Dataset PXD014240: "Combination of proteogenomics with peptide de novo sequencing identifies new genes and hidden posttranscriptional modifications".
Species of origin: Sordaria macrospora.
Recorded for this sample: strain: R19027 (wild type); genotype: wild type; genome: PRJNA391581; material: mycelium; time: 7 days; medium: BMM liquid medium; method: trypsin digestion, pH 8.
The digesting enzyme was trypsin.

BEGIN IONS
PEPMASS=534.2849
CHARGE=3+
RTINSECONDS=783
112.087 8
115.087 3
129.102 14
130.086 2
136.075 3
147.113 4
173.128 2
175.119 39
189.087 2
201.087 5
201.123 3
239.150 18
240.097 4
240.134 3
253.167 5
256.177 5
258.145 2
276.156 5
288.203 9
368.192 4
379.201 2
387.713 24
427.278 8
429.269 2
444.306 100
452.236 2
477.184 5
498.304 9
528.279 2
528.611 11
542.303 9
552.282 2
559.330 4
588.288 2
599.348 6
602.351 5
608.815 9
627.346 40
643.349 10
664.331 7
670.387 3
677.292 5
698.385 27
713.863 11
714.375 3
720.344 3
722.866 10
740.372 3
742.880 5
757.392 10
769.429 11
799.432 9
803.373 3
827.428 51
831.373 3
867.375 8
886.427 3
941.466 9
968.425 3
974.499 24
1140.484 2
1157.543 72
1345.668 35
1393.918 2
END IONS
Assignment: VRELEAENTDLRR
How sure: 99%
Modified residues: none
Formula: C65H113N23O24
Calculated monoisotopic mass: 1599.8329 Da
Intensity explained: 82%
Bond coverage: 10 of 12
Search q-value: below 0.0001
From protein: M protein repeat protein (SMACR_04017, A0A8S8ZKF5)
Species: Sordaria macrospora
Peak identities:
- immonium R-17, 112.087
- y1, 175.119
- internal EA, 201.087
- b2-17, 239.150
- b2, 256.177
- b3-17, 368.192
- y6-17^2, 379.201
- y6^2, 387.713
- y3-17, 427.278
- y3, 444.306
- y7^2, 452.236
- b4, 498.304
- prec-18^3, 528.279
- prec-17^3, 528.611
- y4-17, 542.303
- y9^2, 552.282
- y4, 559.330
- a5, 599.348
- y10^2, 608.815
- b5, 627.346
- y5-17, 643.349
- y11-18^2, 664.331
- a6, 670.387
- b6, 698.385
- b12^2, 713.863
- y12-17^2, 742.880
- y6-17, 757.392
- a7, 799.432
- b7, 827.428
- y7-17, 886.427
- b8, 941.466
- y8, 974.499
- b10, 1157.543
- y11, 1345.668